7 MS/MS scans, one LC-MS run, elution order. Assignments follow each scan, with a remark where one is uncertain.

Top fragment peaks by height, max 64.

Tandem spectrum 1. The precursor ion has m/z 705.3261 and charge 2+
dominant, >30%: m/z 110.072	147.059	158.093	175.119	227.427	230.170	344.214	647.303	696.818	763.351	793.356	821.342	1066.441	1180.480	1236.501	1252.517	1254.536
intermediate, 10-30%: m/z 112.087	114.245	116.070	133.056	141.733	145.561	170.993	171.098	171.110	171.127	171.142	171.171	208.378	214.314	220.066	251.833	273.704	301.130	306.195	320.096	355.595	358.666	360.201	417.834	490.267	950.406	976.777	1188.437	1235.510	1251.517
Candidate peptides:
* [+229.1629]-NC[+71.0371]EC[+71.0371]QTQGR | 0.90
Protein: Integrin beta-2 (ITGB2, P05107)
Fragment annotation: y1 175.119; y3 360.201; y6 763.351; y8 1066.441; b1 344.214; b3 647.303; b4 821.342; y1-NH3 158.093; a2 490.267; a4 793.356; parent-NH3^2+ 696.818; imm(R-NH3) 112.087; whole tag 230.170

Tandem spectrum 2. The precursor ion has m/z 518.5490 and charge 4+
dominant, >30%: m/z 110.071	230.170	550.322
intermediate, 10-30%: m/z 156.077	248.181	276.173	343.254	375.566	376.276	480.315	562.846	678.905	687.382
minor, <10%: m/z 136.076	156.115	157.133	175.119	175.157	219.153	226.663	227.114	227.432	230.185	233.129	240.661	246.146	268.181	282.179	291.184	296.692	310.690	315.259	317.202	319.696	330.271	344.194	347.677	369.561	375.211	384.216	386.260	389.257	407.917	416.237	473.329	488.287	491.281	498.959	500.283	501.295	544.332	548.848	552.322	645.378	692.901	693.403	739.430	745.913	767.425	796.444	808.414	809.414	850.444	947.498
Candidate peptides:
* [+229.1629]-IHTGEK[+229.1629]PYHC[+71.0371]K[+229.1629] | 0.45
* [+229.1629]-LHTGEK[+229.1629]PYHC[+71.0371]K[+229.1629] | 0.45
These differ only by I and L, which have the same mass.
Fragment annotation for the leading candidate: y1 376.276; y2 550.322; y3 687.382; y3^2+ 344.194; y4 850.444; y5 947.498; y8^2+ 745.913; y9^2+ 796.444; b1 343.254; b2 480.315; b2^2+ 240.661; b3^2+ 291.184; b4^2+ 319.696; b5 767.425; b5^2+ 384.216; b6^2+ 562.846; b6^3+ 375.566; b7^3+ 407.917; b8^2+ 692.901; b3-H2O^2+ 282.179; b4-H2O^2+ 310.690; b5-H2O^2+ 375.211; a1 315.259; a5 739.430; int. GEK[+229.1629] 544.332; int. TGEK[+229.1629] 645.378; imm(H) 110.071; imm(Y) 136.076; whole tag 230.170; b8^2+ 13C 693.403

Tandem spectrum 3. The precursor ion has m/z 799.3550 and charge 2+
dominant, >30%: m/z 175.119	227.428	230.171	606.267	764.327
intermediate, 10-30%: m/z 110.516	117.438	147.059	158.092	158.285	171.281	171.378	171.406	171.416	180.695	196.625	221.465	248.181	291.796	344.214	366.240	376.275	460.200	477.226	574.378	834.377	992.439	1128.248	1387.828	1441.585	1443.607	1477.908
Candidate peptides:
* [+229.1629]-NC[+71.0371]MDIDEC[+71.0371]QR | 0.90
Protein: Fibrillin-1 (FBN1, P35555)
Fragment annotation: y1 175.119; y3 477.226; y4 606.267; y6 834.377; b1 344.214; b4 764.327; b6 992.439; y1-NH3 158.092; y3-NH3 460.200; whole tag 230.171

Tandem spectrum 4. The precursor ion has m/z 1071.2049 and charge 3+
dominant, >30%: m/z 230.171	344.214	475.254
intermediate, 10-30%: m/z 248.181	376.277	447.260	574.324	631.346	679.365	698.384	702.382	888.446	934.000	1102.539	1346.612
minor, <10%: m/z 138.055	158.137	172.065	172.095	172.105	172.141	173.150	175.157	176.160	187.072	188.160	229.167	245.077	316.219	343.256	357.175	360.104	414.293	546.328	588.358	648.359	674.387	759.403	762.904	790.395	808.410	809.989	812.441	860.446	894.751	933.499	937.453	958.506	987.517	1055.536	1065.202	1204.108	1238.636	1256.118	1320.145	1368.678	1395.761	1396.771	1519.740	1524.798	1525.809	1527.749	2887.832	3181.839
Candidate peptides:
* [+229.1629]-NMVGAGEVDEDLEVETK[+229.1629]EEC[+71.0371]EK[+229.1629] | 0.90
Protein: Splicing factor 45 (RBM17, Q96I25)
Fragment annotation: y1 376.277; y3 679.365; y4 808.410; y5 937.453; y7 1395.761; y7^2+ 698.384; y8 1524.798; y8^2+ 762.904; y9^2+ 812.441; y11^2+ 933.499; y13^2+ 1055.536; b1 344.214; b2 475.254; b3 574.324; b4 631.346; b5 702.382; b6 759.403; b7 888.446; b8 987.517; b9 1102.539; b11 1346.612; y4-H2O 790.395; a1 316.219; a2 447.260; a3 546.328; a5 674.387; a7 860.446; parent-H2O^3+ 1065.202; int. GE 187.072; int. DE 245.077; int. AGEV 357.175; int. DED 360.104; int. ETK[+229.1629] 588.358; whole tag 230.171; y11^2+ 13C 934.000; y8 13C 1525.809

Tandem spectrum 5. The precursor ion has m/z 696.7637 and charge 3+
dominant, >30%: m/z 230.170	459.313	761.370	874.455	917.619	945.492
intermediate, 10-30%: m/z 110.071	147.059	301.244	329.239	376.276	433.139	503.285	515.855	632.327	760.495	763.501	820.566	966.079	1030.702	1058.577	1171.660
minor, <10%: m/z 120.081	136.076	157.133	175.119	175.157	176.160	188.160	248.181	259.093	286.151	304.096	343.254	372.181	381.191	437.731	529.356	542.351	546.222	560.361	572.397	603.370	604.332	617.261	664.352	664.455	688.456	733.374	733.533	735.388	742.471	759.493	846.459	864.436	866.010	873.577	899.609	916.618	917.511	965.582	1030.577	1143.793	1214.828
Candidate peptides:
* [+229.1629]-VC[+71.0371]EEIAIIPSK[+229.1629]K[+229.1629] | 0.90
Protein: Small ribosomal subunit protein eS17 (RPS17, P08708)
Fragment annotation: y1 376.276; y2 733.533; y3 820.566; y4 917.619; y4^2+ 459.313; y5 1030.702; y5^2+ 515.855; y6 1143.793; y6^2+ 572.397; y7 1214.828; y8^2+ 664.455; b1 329.239; b2 503.285; b3 632.327; b4 761.370; b5 874.455; b6 945.492; b7 1058.577; b8 1171.660; y4-H2O 899.609; a1 301.244; a3 604.332; a4 733.374; a5 846.459; a7 1030.577; int. EE 259.093; int. C[+71.0371]E 304.096; int. C[+71.0371]EE 433.139; int. PSK[+229.1629] 542.351; int. C[+71.0371]EEI 546.222; whole tag 230.170

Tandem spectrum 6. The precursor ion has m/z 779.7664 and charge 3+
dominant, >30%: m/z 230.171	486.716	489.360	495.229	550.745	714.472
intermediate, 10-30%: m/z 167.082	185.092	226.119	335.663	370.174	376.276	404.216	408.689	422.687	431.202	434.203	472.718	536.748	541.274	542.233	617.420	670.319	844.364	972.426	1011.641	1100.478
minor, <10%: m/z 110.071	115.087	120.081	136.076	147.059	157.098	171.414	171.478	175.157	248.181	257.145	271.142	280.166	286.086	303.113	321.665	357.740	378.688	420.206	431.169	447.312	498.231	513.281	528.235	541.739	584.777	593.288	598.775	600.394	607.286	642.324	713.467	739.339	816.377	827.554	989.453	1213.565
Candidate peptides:
* [+229.1629]-C[+71.0371]HEC[+71.0371]QQLLPSIPQLK[+229.1629] | 0.90
Protein: Aprataxin (APTX, Q7Z2E3)
Fragment annotation: y1 376.276; y2 489.360; y3 617.420; y4 714.472; y4^2+ 357.740; y5 827.554; y7 1011.641; b1 404.216; b2 541.274; b2^2+ 271.142; b3 670.319; b3^2+ 335.663; b4 844.364; b4^2+ 422.687; b5 972.426; b5^2+ 486.716; b6 1100.478; b6^2+ 550.745; b7 1213.565; b7^2+ 607.286; y3-NH3 600.394; b6-H2O^2+ 541.739; b6-NH3^2+ 542.233; b7-NH3^2+ 598.775; a2 513.281; a3 642.324; int. PS-CO 157.098; int. PS-H2O 167.082; int. PS 185.092; int. PQ 226.119; int. C[+71.0371]Q 303.113; int. C[+71.0371]QQ 431.169; imm(H) 110.071; whole tag 230.171

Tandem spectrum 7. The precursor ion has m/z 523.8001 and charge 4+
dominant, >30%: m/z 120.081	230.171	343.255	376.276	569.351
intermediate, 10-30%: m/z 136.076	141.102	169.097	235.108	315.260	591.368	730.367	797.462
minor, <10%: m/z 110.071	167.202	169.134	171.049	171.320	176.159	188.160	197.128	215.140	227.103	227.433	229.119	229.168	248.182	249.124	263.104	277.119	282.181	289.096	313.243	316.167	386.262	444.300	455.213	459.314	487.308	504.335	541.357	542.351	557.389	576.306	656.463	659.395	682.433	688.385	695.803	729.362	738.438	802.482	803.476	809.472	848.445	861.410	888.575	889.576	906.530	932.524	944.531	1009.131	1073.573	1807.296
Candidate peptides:
* (tmt)-IPELDFEIPAFSQK(tmt) | 0.99
Mods: a TMT 6/10/11-plex tag on the N-terminus and a TMT 6/10/11-plex tag on K14 | Molecular formula: C93[13C]8H156N18[15N]2O27 | Theoretical neutral mass: 2091.1658 Da | Error: +2.6 ppm | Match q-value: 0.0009 | Protein: Zinc finger protein ZPR1 (ZPR1, O75312)
Fragment annotation: y1 376.276; y2 504.335; y3 591.368; y4 738.438; y5 809.472; y6 906.530; b1 343.255; b3 569.351; b4 682.433; b5 797.462; b6 944.531; b7 1073.573; y2-NH3 487.308; a1 315.260; a3 541.357; int. PA-CO 141.102; int. PA 169.097; int. PE 227.103; int. LD 229.119; int. FS 235.108; int. FE-CO 249.124; int. DF 263.104; int. FE 277.119; int. IPA 282.181; int. PAF 316.167; int. PELD 455.213; imm(F) 120.081; whole tag 230.171

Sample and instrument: The sample was obtained from Homo sapiens. The study asks how homozygous knockout of HBB in the human erythroid progenitor cell line HUDEP2 leads to up-regulation of HBG1/2 (fetal globin). Wild-type and HBB-knockout cells (three biological replicates each) were compared by ATAC-seq, RNA-seq, TMT-labelled proteomics and TiO2-enriched phosphoproteomics. Sample details: strain: HUDEP2; material: cells; mixed conditions: wild type and HBB knockout. Proteins were subjected to digestion with trypsin. Acquisition details: instrument LTQ Orbitrap, fragmentation HCD.